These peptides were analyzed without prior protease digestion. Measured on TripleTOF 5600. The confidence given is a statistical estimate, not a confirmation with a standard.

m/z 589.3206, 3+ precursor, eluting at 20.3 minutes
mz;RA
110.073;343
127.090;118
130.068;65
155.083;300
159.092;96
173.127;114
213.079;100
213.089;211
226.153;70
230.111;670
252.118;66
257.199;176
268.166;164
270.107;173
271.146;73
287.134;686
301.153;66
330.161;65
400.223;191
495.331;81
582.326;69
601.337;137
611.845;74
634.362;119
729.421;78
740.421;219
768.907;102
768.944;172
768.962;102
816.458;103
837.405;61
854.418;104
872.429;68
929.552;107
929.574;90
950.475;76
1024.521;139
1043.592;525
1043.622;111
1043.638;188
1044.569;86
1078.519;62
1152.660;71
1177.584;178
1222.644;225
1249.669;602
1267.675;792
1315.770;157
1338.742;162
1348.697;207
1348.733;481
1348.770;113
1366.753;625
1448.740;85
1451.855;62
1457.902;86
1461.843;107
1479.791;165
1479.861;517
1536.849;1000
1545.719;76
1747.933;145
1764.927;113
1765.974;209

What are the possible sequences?
KPGIVYASLNHSVIGPN [confident, 99%]

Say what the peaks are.
230.111 [y2] | 287.134 [y3] | 400.223 [y4] | 837.405 [y8] | 950.475 [y9] | 226.153 [b2] | 495.331 [b5] | 729.421 [b7] | 816.458 [b8] | 929.552 [b9] | 1043.592 [b10] | 1267.675 [b12] | 634.362 [b12++] | 1366.753 [b13] | 1479.861 [b14] | 740.421 [b14++] | 1536.849 [b15] | 768.944 [b15++] | 213.089 [y2-NH3] | 270.107 [y3-NH3] | 582.326 [b11-NH3++] | 1249.669 [b12-H2O] | 1348.733 [b13-H2O] | 1461.843 [b14-H2O] | 1338.742 [a13] | 1451.855 [a14] | 1765.974 [parent] | 127.090 [int(PG-CO)] | 155.083 [int(PG)] | 268.166 [int(PGI)] | 601.337 [int(PGIVYA)] | 110.073 [imm(H)]